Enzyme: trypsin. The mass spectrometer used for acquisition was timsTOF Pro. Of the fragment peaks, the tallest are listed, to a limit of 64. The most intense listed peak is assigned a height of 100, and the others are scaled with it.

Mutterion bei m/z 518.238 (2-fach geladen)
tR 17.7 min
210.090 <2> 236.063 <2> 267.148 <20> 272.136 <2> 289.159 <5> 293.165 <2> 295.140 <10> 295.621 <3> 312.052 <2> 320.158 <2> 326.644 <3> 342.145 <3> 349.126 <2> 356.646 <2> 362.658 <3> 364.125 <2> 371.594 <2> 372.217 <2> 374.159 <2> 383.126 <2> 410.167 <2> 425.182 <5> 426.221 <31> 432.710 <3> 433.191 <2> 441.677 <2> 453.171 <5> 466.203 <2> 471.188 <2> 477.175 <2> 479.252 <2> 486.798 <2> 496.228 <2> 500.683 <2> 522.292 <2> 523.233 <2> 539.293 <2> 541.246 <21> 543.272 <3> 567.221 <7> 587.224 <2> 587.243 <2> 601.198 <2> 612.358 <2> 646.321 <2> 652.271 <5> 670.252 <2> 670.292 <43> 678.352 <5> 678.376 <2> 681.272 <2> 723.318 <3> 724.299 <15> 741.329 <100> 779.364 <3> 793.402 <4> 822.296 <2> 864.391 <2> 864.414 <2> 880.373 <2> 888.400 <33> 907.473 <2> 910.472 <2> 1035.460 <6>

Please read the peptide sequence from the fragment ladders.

Precursor: m/z 518.238; charge: 2+; neutral mass: 1034.461 Da.

The y ladder begins at 19.018 (water plus a proton) and is read from the C-terminus:
y2 289.159: +270.141 = tentatively N + R, order unknown
y3 426.221: +137.062 = H
y4 541.246: +115.025 = D
y5 670.292: +129.046 = E
y6 741.329: +71.037 = A
y7 888.400: +147.071 = F
Mass difference, last y ion to MH+: 147.07 = F

Result: FFAEDH(270.141 Da), incomplete where a mass is shown.

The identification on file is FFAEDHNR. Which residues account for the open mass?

The gap of 270.141 is NR, calculated 270.144.
Whole peptide: calculated 1034.457 Da, measured 1034.461.

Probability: 0.99
Ion assignments:
a2	267.148
y2-NH3	272.136
y2	289.159
b2	295.140
y5-H2O²⁺	326.644
y6-NH3²⁺	362.658
b6²⁺	374.159
y3	426.221
int. AEDH	453.171
y4-H2O	523.233
y4	541.246
y5-H2O	652.271
y5	670.292
y6-H2O	723.318
y6-NH3	724.299
y6	741.329
y7	888.400
precursor	1035.460